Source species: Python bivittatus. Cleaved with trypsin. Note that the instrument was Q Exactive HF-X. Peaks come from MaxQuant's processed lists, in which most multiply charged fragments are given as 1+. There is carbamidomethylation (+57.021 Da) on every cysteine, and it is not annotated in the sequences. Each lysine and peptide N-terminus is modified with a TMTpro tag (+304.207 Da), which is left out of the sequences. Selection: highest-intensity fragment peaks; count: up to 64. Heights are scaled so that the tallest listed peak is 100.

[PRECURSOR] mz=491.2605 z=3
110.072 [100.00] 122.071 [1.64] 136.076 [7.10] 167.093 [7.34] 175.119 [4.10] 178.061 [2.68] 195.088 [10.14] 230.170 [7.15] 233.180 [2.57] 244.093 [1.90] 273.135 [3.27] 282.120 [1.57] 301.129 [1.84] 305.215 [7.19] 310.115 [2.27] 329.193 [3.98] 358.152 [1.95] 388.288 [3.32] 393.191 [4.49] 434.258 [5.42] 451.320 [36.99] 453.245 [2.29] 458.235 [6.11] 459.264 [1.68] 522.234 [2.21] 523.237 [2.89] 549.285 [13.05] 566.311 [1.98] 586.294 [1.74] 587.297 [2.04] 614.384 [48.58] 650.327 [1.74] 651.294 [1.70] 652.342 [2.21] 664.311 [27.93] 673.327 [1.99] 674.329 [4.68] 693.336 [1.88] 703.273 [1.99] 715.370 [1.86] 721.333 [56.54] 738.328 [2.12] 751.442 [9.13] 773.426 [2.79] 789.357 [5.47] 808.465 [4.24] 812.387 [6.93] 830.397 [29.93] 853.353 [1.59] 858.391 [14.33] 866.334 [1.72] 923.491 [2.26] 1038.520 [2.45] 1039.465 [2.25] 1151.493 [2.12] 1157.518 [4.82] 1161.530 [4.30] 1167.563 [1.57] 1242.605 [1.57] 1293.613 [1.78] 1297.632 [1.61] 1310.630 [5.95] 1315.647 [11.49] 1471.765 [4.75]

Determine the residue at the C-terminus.
Residue: lysine (K).

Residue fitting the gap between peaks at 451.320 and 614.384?
Spacing 163.064 -> tyrosine (Y), residue mass 163.063.

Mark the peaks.
110.072 imm(H), 136.076 imm(Y), 167.093 internal GH-28, 195.088 internal GH, 273.135 internal HY-28, 301.129 internal HY, 305.215 whole tag, 310.115 internal N[+0.9840]GH, 358.152 internal GHY, 434.258 b1, 451.320 y1, 549.285 b2, 614.384 y2, 664.311 b3, 693.336 a4, 721.333 b4, 751.442 y3, 808.465 y4, 830.397 a5, 858.391 b5, 923.491 y5, 1038.520 y6, 1471.765 precursor

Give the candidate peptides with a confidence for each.
#1 EDN[+0.9840]GHYK (99%)

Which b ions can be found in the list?
b1, b2, b3, b4 and b5.

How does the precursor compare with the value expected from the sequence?
Theoretical m/z 491.2606; mass error -0.2 ppm.